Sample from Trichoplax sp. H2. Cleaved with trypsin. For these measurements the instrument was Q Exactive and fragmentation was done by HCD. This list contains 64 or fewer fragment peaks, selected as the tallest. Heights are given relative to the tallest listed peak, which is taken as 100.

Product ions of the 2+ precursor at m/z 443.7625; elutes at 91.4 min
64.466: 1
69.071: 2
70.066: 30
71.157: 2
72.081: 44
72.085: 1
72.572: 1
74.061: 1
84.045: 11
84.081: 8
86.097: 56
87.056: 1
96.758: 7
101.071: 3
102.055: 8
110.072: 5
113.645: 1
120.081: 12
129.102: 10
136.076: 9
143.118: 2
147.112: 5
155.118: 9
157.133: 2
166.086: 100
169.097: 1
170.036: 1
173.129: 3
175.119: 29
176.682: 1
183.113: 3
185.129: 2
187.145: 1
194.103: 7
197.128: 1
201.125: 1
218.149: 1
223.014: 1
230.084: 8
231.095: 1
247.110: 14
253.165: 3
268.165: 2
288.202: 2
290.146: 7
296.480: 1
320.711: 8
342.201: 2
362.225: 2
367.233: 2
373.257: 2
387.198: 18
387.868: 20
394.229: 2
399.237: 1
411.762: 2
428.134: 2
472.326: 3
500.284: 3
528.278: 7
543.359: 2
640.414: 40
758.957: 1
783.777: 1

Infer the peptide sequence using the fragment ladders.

The precursor sits at m/z 443.7625 with charge 2+, so the neutral mass is 885.510 Da.

Beginning at water plus a proton (19.018), read the y ions from the C-terminus:
y1 175.119: +156.101 = R
y3 373.257: +198.138 = perhaps V + V
y4 472.326: +99.069 = V
y5 543.359: +71.033 = A
y6 640.414: +97.055 = P
Whole peptide (MH+) minus the last y ion: 246.10 = a gap, perhaps M(+15.99) + V

So far the sequence reads [gap 246.10]PAV[gap 198.138]R, with masses in place of the unread parts.

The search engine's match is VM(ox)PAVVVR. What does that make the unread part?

The gap of 246.10 is VM(ox), calculated 246.104.
The gap of 198.138 is VV, calculated 198.137.
Peptide mass: 885.511 Da (calculated).

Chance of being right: 99%
Ions assigned: 70.066 is P immonium, 72.081 is V immonium, 175.119 is y1, 183.113 is b2-64, 247.110 is b2, 268.165 is internal PAV, 320.711 is y6(2+), 367.233 is internal PAVV, 373.257 is y3, 394.229 is y7(2+), 411.762 is precursor-64(2+), 472.326 is y4, 543.359 is y5, 640.414 is y6